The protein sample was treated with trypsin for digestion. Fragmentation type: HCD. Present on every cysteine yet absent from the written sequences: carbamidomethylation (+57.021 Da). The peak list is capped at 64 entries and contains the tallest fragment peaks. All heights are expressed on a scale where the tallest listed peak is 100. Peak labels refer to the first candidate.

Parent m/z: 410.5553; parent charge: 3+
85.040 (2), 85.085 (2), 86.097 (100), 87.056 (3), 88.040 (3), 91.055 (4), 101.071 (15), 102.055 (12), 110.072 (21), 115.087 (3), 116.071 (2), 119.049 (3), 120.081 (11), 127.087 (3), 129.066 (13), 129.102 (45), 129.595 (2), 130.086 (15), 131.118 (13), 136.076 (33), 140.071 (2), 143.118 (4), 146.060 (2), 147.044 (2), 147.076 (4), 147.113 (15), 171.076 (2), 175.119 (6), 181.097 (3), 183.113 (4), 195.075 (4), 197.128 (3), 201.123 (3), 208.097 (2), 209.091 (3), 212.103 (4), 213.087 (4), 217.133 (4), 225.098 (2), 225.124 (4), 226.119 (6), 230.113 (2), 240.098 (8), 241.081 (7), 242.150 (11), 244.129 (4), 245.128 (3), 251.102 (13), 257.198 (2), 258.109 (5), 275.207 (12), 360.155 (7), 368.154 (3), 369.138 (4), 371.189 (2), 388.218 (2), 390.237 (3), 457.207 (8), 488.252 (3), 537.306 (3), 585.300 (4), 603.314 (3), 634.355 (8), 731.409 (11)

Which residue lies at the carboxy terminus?
Lysine [K].

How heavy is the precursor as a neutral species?
Neutral mass = 3 × (m/z − 1.00728) = 1228.644 Da.

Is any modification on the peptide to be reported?
No, none to report.

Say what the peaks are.
imm L/I = 86.097, y(1)-H2O = 129.102, y(1) = 147.113, imm Q = 101.071, y(1)-NH3 = 130.086, imm E = 102.055, y(2) = 275.207, imm F = 120.081, y(6) = 731.409, b(2) = 242.150, internal PPFD = 457.207, y(5) = 634.355, internal PFD = 360.155, b(2)-NH3 = 225.124, internal PPFDK = 585.300, imm D = 88.040, y(3) = 390.237, y(4) = 537.306, internal PFDK = 488.252, y(2)-NH3++ = 129.595, b(3) = 371.189, y(2)-H2O = 257.198

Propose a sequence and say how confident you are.
LQEQPPFDKK
Confidence: very high